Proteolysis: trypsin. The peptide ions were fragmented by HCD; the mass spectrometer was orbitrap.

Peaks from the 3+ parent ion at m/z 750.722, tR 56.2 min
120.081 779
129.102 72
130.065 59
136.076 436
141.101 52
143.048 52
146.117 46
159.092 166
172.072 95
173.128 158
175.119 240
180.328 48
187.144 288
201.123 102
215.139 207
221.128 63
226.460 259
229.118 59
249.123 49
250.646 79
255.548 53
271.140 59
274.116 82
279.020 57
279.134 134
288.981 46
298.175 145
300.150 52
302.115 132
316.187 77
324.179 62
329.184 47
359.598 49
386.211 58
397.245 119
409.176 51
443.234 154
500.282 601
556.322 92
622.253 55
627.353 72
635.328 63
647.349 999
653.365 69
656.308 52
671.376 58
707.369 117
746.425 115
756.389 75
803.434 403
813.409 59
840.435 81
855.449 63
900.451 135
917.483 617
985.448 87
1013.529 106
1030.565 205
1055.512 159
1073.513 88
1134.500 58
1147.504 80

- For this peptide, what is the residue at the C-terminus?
  Arginine (R)

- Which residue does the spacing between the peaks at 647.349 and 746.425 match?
  The residue matching the gap of 99.076 is valine (V), residue mass 99.068.

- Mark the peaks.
  175.119 is y1 +R | 500.282 is y4 +PLD | 250.646 is y4++ | 647.349 is y5 +F | 324.179 is y5++ | 746.425 is y6 +V | 803.434 is y7 +G | 917.483 is y8 +N | 1030.565 is y9 +L | 215.139 is b2 +TL | 316.187 is b3 +T | 671.376 is b6 +VQQ | 900.451 is y8-NH3 | 298.175 is b3-H2O | 397.245 is b4-H2O | 653.365 is b6-H2O | 1055.512 is b9-H2O | 187.144 is a2 | 172.072 is int(NG) | 173.128 is int(TV-CO) | 201.123 is int(TV) | 221.128 is int(TF-CO) | 229.118 is int(LD) | 249.123 is int(TF) | 271.140 is int(NGV) | 274.116 is int(WD-CO) | 302.115 is int(WD) | 329.184 is int(TVQ) | 120.081 is Imm-F | 159.092 is Imm-W

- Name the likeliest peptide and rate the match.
  TLTVQQWDTFLNGVFPLDR
Certainty: 0.99

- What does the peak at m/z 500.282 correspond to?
  Assignment for m/z 500.282: y4, i.e. the last 4 residues (PLDR), charge 1+.

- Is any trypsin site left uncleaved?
  The peptide contains none.

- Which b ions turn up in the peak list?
  b2, b3 and b6.